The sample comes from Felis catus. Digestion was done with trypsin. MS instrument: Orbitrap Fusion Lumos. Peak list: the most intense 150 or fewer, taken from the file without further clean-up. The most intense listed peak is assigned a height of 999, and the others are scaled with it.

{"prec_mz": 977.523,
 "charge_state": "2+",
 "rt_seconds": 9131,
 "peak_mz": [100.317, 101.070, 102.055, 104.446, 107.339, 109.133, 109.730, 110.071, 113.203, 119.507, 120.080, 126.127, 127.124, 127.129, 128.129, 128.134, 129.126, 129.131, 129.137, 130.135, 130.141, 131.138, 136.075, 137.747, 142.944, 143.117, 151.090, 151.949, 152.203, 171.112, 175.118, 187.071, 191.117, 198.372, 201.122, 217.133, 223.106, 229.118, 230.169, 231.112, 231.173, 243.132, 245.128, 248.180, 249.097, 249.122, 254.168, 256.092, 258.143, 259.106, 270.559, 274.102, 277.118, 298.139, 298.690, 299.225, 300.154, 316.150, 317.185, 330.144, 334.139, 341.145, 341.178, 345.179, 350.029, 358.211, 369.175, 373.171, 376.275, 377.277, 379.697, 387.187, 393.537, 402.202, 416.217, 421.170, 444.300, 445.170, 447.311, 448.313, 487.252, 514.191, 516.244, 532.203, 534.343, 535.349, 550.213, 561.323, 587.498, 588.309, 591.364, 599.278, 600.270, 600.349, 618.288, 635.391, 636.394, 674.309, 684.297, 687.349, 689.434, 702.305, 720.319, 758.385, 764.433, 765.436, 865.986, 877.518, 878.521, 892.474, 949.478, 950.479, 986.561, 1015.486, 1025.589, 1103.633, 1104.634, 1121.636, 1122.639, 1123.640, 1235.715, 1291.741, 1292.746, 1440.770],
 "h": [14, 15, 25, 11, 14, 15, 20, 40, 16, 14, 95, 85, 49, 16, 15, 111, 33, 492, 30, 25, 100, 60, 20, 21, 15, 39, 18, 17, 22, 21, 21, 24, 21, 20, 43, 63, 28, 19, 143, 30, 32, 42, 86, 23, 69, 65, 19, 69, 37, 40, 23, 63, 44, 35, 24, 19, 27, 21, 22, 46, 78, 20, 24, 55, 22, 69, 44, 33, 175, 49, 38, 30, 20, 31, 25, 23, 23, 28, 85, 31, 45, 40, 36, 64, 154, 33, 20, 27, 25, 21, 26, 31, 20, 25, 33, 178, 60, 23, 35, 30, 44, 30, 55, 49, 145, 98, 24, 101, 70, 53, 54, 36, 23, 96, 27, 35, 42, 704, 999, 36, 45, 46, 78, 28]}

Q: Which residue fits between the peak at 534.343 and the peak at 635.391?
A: Gap: 101.048 | Match: threonine (T) | Residue mass: 101.048

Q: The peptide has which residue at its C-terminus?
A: Lysine, i.e. K.

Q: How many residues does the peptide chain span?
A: Its length is 16 residues.

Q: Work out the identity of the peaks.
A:
376.28 y1 +K(+229.16)
447.31 y2 +A
534.34 y3 +S
635.39 y4 +T
764.43 y5 +E
877.52 y6 +L
1121.64 y8 +PF
561.32 y8++
1291.74 y10 +GI
277.12 b2 +EF
550.21 b5 +ADS
720.32 b7 +LG
1103.63 y8-H2O
259.11 b2-H2O
330.14 b3-H2O
445.17 b4-H2O
532.20 b5-H2O
702.31 b7-H2O
102.06 a1
249.12 a2
256.09 internal-ADS-H2O
258.14 internal-SLG
274.10 internal-ADS
298.14 internal-DSL-H2O
316.15 internal-DSL
334.14 internal-FAD
358.21 internal-IPF
373.17 internal-DSLG
387.19 internal-ADSL
421.17 internal-FADS
487.25 internal-PFLE
120.08 imm(F)
230.17 intact tag
126.13 reporter
127.12 reporter
127.13 reporter
128.13 reporter
128.13 reporter
129.13 reporter
129.13 reporter
129.14 reporter
130.14 reporter
130.14 reporter
131.14 reporter
231.17 intact tag isotope
377.28 y1 isotope
448.31 y2 isotope
535.35 y3 isotope
636.39 y4 isotope
765.44 y5 isotope
878.52 y6 isotope
1104.63 y8-H2O isotope

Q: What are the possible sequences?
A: EFADSLGIPFLETSAK(+229.16) - 99%

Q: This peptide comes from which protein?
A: small monomeric GTPase (SAP30BP, A0ABI8ARW6), residues 214 to 229 (shared; other genes: 1).

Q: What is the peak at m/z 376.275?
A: The ion at m/z 376.275 is y1, corresponding to the last residue (K), charge 1+.

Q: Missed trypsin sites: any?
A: The peptide contains none.

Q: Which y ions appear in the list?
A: y1, y2, y3, y4, y5, y6, y8 and y10.